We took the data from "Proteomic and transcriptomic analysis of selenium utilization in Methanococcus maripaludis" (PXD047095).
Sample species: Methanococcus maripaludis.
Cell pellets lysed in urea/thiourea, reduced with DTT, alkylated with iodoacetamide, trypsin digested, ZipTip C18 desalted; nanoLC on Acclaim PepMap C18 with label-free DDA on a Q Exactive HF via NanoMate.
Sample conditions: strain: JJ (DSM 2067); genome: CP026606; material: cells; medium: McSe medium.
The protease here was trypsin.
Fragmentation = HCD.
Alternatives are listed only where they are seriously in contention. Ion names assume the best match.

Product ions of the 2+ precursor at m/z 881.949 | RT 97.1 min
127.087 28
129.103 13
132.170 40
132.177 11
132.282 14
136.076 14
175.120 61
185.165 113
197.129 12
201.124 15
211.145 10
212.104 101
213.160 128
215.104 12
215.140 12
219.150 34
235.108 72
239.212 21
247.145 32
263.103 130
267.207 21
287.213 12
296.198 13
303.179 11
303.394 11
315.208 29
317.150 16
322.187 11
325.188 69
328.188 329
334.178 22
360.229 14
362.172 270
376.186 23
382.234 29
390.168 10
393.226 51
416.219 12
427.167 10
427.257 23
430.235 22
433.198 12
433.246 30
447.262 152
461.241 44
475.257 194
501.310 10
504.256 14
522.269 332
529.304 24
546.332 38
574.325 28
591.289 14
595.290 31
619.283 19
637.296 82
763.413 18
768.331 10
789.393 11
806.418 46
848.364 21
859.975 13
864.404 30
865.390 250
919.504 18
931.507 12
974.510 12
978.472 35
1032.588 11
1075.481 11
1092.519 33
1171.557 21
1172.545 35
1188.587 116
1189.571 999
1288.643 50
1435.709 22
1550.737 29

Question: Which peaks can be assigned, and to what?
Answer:
175.120  y1
185.165  a2
197.129  VP internal
211.145  LP internal
212.104  PN internal
213.160  b2
215.104  VD internal
219.150  FV-28 internal
235.108  DF-28 internal
247.145  FV internal
263.103  DF internal
322.187  y2
325.188  PNL internal
328.188  b3
362.172  VDF internal
393.226  y3
433.198  y7^2
447.262  a4
461.241  VDFV internal
475.257  b4
504.256  y4-18
522.269  y4
546.332  a5
574.325  b5
595.290  y10^2
619.283  y5-18
637.296  y5
768.331  y6
848.364  y7-17
865.390  y7
978.472  y8
1092.519  y9
1171.557  y10-18
1172.545  y10-17
1189.571  y10
1288.643  y11
1435.709  y12
1550.737  y13

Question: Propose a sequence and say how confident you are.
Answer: LVDFVPNLPMN(+0.98)EAFR
Confidence in the match: 99%

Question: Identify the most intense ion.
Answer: m/z 1189.571 = y10; the last 10 residues (PNLPMNEAFR), charge 1+.

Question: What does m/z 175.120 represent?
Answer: At m/z 175.120 the ion is y1, which denotes the last residue (R), charge 1+.

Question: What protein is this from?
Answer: Cell division protein FtsZ (ftsZ_1, A0A2L1CBH9), residues 184 to 198; it is shared, with other genes numbering 1.

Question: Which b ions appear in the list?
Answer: b2, b3, b4 and b5.